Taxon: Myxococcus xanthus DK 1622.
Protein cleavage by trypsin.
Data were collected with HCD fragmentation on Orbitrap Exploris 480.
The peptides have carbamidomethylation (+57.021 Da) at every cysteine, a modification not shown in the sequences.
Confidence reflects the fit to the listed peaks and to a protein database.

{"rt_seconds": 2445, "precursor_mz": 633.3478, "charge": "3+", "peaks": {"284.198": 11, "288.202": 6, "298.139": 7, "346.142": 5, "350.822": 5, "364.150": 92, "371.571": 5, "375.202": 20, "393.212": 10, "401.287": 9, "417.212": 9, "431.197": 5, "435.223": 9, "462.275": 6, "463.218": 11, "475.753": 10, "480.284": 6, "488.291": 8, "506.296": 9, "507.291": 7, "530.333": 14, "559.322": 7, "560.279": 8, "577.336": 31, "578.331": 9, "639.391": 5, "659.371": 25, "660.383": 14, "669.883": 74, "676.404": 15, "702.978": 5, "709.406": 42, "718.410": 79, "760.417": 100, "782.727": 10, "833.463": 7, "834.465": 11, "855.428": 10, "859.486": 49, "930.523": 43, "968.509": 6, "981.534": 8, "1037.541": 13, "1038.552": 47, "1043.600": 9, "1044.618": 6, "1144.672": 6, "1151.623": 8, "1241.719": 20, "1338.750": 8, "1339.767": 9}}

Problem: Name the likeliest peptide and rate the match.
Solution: TDFVPPPTLAVTEELLR
ID confidence: very strong

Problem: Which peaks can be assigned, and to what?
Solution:
mz,ion
288.202,y2
401.287,y3
530.333,y4
659.371,y5
760.417,y6
859.486,y7
930.523,y8
1043.600,y9
1241.719,y11
1338.750,y12
669.883,y12²⁺
718.410,y13²⁺
364.150,b3
463.218,b4
855.428,b8
968.509,b9
709.406,y13-H2O²⁺
346.142,b3-H2O
435.223,a4
284.198,int LAV
393.212,int PPPT
480.284,int PPTLA
506.296,int PPPTL
577.336,int PPPTLA

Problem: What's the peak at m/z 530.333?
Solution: The signal at m/z 530.333 corresponds to y4, namely the last 4 residues (ELLR), charge 1+.